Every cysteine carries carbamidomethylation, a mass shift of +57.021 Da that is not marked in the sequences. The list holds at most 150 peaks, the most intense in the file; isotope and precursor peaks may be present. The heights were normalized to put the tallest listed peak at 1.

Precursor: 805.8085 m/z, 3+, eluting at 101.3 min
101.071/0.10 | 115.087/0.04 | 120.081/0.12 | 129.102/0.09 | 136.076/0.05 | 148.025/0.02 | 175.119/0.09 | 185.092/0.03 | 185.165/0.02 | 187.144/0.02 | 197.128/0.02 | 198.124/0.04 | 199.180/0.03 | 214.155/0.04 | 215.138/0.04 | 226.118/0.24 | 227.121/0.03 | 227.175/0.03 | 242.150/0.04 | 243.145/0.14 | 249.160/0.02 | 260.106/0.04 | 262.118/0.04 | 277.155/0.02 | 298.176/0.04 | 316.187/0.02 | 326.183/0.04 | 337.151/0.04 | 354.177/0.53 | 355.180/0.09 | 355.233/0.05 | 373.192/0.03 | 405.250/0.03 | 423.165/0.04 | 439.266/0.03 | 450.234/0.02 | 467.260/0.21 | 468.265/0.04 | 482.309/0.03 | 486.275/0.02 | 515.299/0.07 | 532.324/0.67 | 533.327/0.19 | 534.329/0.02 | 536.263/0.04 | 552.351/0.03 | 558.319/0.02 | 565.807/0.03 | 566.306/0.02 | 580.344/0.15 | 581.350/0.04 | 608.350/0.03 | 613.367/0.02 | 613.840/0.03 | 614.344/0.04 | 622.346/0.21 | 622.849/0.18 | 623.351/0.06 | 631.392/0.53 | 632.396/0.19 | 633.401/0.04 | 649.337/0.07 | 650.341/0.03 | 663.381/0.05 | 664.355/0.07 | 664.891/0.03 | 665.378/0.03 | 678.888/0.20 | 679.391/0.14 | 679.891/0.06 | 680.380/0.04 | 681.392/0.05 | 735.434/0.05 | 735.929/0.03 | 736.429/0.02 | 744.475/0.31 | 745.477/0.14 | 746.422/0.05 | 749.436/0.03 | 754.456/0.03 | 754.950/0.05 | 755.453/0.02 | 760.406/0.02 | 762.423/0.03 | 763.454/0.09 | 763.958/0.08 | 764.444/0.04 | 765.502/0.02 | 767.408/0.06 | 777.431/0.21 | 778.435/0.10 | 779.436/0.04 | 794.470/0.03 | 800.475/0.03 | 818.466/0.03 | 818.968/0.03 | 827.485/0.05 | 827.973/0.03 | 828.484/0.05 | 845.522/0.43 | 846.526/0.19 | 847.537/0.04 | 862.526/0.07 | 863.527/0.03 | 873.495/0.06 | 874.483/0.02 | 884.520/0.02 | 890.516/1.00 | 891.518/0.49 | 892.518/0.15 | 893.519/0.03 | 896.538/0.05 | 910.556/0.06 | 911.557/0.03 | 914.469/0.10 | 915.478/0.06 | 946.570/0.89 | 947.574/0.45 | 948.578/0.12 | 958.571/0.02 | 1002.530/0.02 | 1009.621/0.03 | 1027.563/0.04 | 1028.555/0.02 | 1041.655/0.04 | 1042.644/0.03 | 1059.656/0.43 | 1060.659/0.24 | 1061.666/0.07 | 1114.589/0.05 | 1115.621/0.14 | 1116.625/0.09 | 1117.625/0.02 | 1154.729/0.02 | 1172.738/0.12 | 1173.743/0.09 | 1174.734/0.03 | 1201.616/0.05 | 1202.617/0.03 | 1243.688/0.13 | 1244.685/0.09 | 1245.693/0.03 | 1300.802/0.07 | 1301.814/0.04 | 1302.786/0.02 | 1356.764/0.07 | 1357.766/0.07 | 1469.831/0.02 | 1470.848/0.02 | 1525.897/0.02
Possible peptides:
#1 KLYMQLIPQQLLTTLVPLFR (99%)
Calculated monoisotopic mass: 2414.4123 Da | Error: -3.6 ppm | Intensity explained: 86% | From protein: Prostate tumor-overexpressed gene 1 protein (PTOV1, Q86YD1) | Neutral mass: 2414.404 Da
Peak annotations: immonium Q at 101.071, immonium F at 120.081, immonium Y at 136.076, y1 at 175.119, int(LT-CO) at 187.144, int(VP) at 197.128, int(PQ-CO) at 198.124, int(LI-CO) at 199.180, int(QL-CO) at 214.155, int(LT) at 215.138, int(PQ) at 226.118, int(PQ) M+1 at 227.121, int(LI) at 227.175, int(QL) at 242.150, int(LY-CO) at 249.160, int(MQ) at 260.106, int(LY) at 277.155, int(LTT-H2O) at 298.176, int(LTT) at 316.187, int(PQQ) at 354.177, int(PQQ) M+1 at 355.180, int(QLI) at 355.233, int(MQL) at 373.192, b3 at 405.250, int(IPQQ) at 467.260, int(IPQQ) M+1 at 468.265, int(MQLI) at 486.275, y4-NH3 at 515.299, y4 at 532.324, y4 M+1 at 533.327, y4 M+2 at 534.329, b9++ at 558.319, int(PQQLL) at 580.344, int(PQQLL) M+1 at 581.350, b10-NH3++ at 613.840, b10-NH3++ M+1 at 614.344, b10++ at 622.346, b10++ M+1 at 622.849, b10++ M+2 at 623.351, y5 at 631.392, y5 M+1 at 632.396, y5 M+2 at 633.401, b5 at 664.355, b11++ at 678.888, b11++ M+1 at 679.391, b11++ M+2 at 679.891, int(PQQLLT) at 681.392, b12++ at 735.434, b12++ M+1 at 735.929, b12++ M+2 at 736.429, y6 at 744.475, y6 M+1 at 745.477, a6 at 749.436, y13-H2O++ at 754.456, y13-NH3++ at 754.950, y13-NH3++ M+1 at 755.453, b6-NH3 at 760.406, y13++ at 763.454, y13++ M+1 at 763.958, b6 at 777.431, b6 M+1 at 778.435, b6 M+2 at 779.436, b14-H2O++ at 827.485, b14-NH3++ at 827.973, y7 at 845.522, y7 M+1 at 846.526, y7 M+2 at 847.537, a7 at 862.526, a7 M+1 at 863.527, b7-NH3 at 873.495, b15-NH3++ at 884.520, b7 at 890.516, b7 M+1 at 891.518, b7 M+2 at 892.518, b7 M+3 at 893.519, y8 at 946.570, y8 M+1 at 947.574, y8 M+2 at 948.578, y9-H2O at 1041.655, y9-NH3 at 1042.644, y9 at 1059.656, y9 M+1 at 1060.659, y9 M+2 at 1061.666, b9 at 1115.621, b9 M+1 at 1116.625, b9 M+2 at 1117.625, y10-H2O at 1154.729, y10 at 1172.738, y10 M+1 at 1173.743, b10 at 1243.688, b10 M+1 at 1244.685, b10 M+2 at 1245.693, y11 at 1300.802, y11 M+1 at 1301.814, b11 at 1356.764, b11 M+1 at 1357.766, b12 at 1469.831, y13 at 1525.897

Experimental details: Species: Homo sapiens. Sample conditions: extract: K-GG peptide immunoprecipitation; dose: 15 mg protein input. The protein sample was treated with trypsin for digestion. Dissociation method: HCD.